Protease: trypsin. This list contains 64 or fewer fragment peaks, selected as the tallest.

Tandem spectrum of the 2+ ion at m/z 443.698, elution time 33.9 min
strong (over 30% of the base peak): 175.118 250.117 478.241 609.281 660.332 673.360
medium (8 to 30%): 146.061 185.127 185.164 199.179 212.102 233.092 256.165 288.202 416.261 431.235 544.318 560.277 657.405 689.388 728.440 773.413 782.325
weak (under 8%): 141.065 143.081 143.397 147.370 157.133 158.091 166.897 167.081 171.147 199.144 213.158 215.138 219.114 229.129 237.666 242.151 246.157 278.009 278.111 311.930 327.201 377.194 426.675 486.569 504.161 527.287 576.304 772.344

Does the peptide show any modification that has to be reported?
No, none.

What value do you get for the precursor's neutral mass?
885.381 Da, found by subtracting 1.00728 from the m/z and multiplying the difference by 2.

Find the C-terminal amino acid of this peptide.
R, arginine.

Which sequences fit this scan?
NYMTMAR
Assignment confidence: 99%
Competing matches: none

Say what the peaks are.
609.281 [y5], 478.241 [y4], 250.117 [a2], 175.118 [y1], 377.194 [y3], 772.344 [y6], 278.111 [b2], 246.157 [y2], 229.129 [y2-NH3], 158.091 [y1-NH3]